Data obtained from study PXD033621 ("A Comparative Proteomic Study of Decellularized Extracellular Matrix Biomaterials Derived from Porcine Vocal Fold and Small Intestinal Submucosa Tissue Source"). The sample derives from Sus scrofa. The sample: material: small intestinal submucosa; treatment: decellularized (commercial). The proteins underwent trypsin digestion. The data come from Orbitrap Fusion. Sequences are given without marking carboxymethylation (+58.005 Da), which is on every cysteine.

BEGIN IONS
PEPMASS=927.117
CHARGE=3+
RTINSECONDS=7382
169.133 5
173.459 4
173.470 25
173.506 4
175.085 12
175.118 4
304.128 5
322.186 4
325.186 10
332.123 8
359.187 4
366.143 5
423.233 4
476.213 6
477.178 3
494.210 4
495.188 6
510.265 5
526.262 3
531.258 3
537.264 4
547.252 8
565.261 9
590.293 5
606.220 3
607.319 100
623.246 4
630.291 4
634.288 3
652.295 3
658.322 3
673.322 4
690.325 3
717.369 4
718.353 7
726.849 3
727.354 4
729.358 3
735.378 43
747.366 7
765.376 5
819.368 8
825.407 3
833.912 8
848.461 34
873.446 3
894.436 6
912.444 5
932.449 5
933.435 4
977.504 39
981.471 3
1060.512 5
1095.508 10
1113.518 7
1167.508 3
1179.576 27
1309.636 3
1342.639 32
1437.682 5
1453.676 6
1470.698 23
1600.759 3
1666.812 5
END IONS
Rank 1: ASYSGVSLFSNPVQYW[Oxidation]EIQPSTFR
Match probability: 90%
Mods: oxidation on W16; Elemental formula: C128H183N31O39; Calculated mass: 2778.3289 Da; Matched intensity: 81%; Bond coverage: 16 of 23
Assigned peaks: 607.319 = y5, 735.378 = y6, 977.504 = y8, 848.461 = y7, 1342.639 = y10, 1179.576 = y9, 1470.698 = y11, 1095.508 = b11-H2O, 325.186 = internal PVQ, 565.261 = b6, 547.252 = b6-H2O, 833.912 = y13++, 332.123 = internal W[Oxidation]E, 819.368 = internal PVQYW[Oxidation]E, 747.366 = b8-H2O, 1113.518 = b11, 718.353 = y6-NH3, 894.436 = b9-H2O, 1453.676 = y11-NH3, 495.188 = internal YW[Oxidation]E, 1666.812 = y13, 590.293 = y9++, 304.128 = b3-H2O, 366.143 = internal YW[Oxidation], 510.265 = y4, 912.444 = b9, 765.376 = b8, 322.186 = y2, 359.187 = y6-H2O++, 537.264 = a6, 727.354 = y11-H2O++ isotope, 623.246 = internal QYW[Oxidation]E, 717.369 = y6-H2O, 175.118 = y1, 423.233 = y3, 1309.636 = b13, 652.295 = b7, 1600.759 = b15, 981.471 = b10-H2O, 726.849 = y11-H2O++, 690.325 = internal PVQYW[Oxidation], 477.178 = internal YW[Oxidation]E-H2O